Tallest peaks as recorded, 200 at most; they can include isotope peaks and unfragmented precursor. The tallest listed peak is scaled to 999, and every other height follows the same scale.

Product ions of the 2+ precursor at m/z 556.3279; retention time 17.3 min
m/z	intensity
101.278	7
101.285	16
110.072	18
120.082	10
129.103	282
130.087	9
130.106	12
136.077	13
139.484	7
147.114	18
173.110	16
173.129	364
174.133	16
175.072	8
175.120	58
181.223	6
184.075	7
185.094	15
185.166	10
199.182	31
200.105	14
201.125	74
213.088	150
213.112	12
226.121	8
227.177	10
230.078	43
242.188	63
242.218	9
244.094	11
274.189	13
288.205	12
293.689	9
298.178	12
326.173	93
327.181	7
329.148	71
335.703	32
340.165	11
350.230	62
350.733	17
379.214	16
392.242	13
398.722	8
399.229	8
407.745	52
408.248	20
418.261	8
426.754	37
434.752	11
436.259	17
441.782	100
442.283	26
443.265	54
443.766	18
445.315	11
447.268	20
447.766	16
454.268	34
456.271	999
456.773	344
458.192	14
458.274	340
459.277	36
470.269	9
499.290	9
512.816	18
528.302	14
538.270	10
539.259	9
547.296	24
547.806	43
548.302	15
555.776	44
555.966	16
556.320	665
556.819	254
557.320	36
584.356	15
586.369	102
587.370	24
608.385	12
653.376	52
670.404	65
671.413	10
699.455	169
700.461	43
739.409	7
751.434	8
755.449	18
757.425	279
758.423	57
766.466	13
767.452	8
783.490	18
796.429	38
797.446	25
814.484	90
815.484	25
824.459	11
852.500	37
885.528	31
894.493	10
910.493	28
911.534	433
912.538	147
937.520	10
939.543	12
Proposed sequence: SIPDLKPVSR (99%)
Mass error: +1.4 ppm
Share of listed intensity explained: 57%
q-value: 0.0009
Neutral mass: 1110.641 Da
Explained peaks:
173.129  a2
174.133  a2 M+1
175.120  y1
185.094  PD-CO internal
201.125  b2
213.088  PD internal
242.188  LK internal
293.689  y5++
298.178  b3
326.173  IPD internal
350.230  y6++
350.733  y6++ M+1
399.229  y7-NH3++
407.745  y7++
408.248  y7++ M+1
447.268  y8-H2O++
447.766  y8-H2O++ M+1
454.268  PDLK internal
456.271  y8++
456.773  y8++ M+1
458.274  y4
459.277  y4 M+1
512.816  y9++
586.369  y5
587.370  y5 M+1
699.455  y6
700.461  y6 M+1
751.434  b7
814.484  y7
815.484  y7 M+1
911.534  y8
912.538  y8 M+1

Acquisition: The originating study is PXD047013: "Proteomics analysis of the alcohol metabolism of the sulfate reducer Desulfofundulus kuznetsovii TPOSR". Source species: Desulfofundulus sp. TPOSR. Experimental condition: strain: TPOSR (DSM 110707); genome: GCF_011393055.1; material: cells; treatment: lactate (20 mM) as electron donor; time: mid-exponential phase. Proteolysis was carried out with trypsin. The peptide ions were fragmented by HCD; the mass spectrometer was Orbitrap Exploris 480.